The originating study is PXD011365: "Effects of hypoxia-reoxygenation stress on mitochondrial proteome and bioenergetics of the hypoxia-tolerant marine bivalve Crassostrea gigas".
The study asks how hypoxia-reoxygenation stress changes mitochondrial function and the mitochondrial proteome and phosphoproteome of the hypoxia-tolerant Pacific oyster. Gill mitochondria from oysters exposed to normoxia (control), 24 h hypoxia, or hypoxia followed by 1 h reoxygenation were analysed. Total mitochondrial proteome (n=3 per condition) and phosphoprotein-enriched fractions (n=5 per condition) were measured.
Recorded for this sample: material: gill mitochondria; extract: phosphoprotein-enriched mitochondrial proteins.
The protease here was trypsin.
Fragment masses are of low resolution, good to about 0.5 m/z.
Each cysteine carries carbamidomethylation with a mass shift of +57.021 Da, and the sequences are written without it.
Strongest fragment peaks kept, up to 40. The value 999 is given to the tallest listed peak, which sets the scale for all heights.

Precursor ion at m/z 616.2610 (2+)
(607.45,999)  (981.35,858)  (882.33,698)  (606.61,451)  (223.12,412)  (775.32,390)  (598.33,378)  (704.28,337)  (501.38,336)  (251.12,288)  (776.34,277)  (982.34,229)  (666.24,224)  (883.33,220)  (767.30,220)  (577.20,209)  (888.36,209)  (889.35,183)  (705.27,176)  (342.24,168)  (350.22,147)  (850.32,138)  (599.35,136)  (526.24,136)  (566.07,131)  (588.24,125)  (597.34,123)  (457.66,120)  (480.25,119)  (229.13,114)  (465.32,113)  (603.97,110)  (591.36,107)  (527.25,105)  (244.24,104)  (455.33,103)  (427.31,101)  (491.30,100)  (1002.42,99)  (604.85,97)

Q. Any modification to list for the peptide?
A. No modifications to list.

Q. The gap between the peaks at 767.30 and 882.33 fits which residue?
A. Gap: 115.03 | Match: aspartate (D) | Residue mass: 115.03

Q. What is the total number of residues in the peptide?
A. The peptide has 11 residues.

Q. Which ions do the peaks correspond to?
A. 607.45 -> parent-H2O(2+); 981.35 -> y9; 882.33 -> y8; 223.12 -> a2; 251.12 -> b2; 982.34 -> y9+i; 666.24 -> y6; 883.33 -> y8+i; 767.30 -> y7; 350.22 -> b3; 480.25 -> y4; 465.32 -> b4; 491.30 -> y9(2+)

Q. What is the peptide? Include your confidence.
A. SYVDTGESMDK
How sure: confident

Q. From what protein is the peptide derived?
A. N-acetylserotonin O-methyltransferase-like protein (A0A8W8KPS6), residues 158 to 168.

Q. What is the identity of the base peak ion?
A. m/z: 607.45 | Ion: parent-H2O(2+) | Description: the whole peptide after loss of water

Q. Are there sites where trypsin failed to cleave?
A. No missed cleavages.